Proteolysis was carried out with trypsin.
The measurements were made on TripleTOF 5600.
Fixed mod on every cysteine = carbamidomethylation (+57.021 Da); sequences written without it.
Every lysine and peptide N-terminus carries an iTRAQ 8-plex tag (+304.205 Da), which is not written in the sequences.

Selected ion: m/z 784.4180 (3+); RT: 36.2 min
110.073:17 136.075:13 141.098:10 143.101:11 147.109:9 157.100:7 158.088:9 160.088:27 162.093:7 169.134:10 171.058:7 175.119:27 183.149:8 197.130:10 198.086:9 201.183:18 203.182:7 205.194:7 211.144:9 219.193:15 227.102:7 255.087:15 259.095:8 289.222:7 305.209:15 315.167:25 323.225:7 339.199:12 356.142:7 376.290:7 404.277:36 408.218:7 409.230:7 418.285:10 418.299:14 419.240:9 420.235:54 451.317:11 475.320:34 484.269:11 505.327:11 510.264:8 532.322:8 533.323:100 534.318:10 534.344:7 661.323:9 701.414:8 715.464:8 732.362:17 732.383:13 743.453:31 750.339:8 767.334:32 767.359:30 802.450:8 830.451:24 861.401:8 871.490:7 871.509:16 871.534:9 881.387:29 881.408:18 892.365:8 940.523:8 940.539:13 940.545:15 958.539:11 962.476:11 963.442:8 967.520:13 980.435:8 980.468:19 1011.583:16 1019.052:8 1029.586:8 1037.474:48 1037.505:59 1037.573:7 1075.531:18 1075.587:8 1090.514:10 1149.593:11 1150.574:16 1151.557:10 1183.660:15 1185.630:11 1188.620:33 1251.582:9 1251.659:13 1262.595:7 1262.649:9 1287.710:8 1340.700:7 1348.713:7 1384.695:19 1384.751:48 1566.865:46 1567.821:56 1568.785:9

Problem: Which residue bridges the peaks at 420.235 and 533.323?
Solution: The gap is 113.088, which matches leucine or isoleucine (L/I), residue mass 113.084.

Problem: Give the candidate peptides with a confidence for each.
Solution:
- DIPLQSAATLGVNPCTAYR (0.90)

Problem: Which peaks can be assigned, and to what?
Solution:
136.075	imm Y
175.119	y1
305.209	tag ion
339.199	PLQ internal
420.235	b1
505.327	a2
510.264	y4
533.323	b2
715.464	a4
732.362	y14-NH3++
743.453	b4
767.359	y6
871.509	b5
881.387	y7
940.539	b6-H2O
958.539	b6
963.442	y8-NH3
980.468	y8
1011.583	b7-H2O
1029.586	b7
1037.474	y9
1150.574	y10
1183.660	b9-H2O
1566.865	b13-H2O

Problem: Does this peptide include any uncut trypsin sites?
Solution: No, none.

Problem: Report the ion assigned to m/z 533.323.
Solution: It is b2 at m/z 533.323: the first 2 residues (DI), charge 1+.

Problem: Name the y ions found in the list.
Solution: y1, y4, y6, y7, y8, y9 and y10.